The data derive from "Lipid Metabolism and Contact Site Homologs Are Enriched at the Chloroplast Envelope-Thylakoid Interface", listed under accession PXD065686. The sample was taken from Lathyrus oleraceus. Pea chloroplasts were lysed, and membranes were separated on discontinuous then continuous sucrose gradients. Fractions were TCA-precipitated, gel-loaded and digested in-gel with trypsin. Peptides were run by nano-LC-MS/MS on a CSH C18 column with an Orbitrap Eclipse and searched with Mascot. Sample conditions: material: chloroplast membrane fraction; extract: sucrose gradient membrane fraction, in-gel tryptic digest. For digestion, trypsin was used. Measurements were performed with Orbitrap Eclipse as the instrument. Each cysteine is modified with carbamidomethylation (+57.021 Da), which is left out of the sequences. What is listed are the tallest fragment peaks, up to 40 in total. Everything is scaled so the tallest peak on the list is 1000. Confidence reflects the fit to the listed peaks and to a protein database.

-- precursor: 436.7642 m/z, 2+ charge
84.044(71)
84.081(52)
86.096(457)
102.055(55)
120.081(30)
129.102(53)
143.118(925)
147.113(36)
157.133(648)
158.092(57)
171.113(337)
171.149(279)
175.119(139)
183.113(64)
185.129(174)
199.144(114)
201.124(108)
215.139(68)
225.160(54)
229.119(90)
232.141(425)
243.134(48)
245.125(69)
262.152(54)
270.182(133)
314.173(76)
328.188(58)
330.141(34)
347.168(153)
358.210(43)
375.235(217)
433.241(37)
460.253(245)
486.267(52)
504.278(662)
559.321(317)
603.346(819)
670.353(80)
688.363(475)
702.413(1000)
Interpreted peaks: {"702.413": "y6+", "143.118": "a2+", "603.346": "y5+", "504.278": "y4+", "86.096": "imm. L/I", "171.113": "b2+", "171.149": "internal-VV-CO", "375.235": "y3+", "175.119": "y1+", "270.182": "b3+", "199.144": "internal-VV", "201.124": "internal-IS", "229.119": "internal-VE", "84.044": "imm. E-H2O", "245.125": "y2-NH3+", "215.139": "internal-EI-CO", "183.113": "internal-IS-H2O", "328.188": "internal-VVE", "158.092": "y1-NH3+", "102.055": "imm. E", "262.152": "y2+", "486.267": "y4-H2O+", "243.134": "internal-EI", "358.210": "y3-NH3+"}
Interpretation: AVVVEISR (99%)
Modified residues: none
Calculated monoisotopic mass: 871.5127 Da
Precursor mass error: +1.3 ppm
Share of listed intensity explained: 67%
Bond coverage: 6 of 7
Stretches of unproven order: A1-V2